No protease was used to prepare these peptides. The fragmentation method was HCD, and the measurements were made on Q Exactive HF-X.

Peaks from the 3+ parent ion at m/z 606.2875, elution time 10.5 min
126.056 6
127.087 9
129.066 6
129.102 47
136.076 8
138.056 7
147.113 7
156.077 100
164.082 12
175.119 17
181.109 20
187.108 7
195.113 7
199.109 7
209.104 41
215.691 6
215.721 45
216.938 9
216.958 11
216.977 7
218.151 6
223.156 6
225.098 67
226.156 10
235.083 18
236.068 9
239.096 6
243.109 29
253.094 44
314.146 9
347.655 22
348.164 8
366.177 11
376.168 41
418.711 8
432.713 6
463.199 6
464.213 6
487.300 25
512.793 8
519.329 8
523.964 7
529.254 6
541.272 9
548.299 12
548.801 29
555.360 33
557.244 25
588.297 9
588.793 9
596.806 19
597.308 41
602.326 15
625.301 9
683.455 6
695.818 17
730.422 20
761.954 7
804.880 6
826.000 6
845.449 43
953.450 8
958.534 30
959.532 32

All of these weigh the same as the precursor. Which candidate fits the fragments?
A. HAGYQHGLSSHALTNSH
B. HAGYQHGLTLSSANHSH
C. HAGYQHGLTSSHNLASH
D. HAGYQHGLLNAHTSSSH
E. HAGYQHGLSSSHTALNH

C, sequence HAGYQHGLTSSHNLASH.

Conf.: very strong
Peaks accounted for:
136.08  imm(Y)
156.08  y1
181.11  a2
209.10  b2
225.10  y2-H2O
243.11  y2
314.15  y3
347.66  b6^2+
376.17  b7^2+
432.71  b8^2+
529.25  a5
541.27  y5
557.24  b5
695.82  b13^2+
804.88  y15^2+
953.45  y9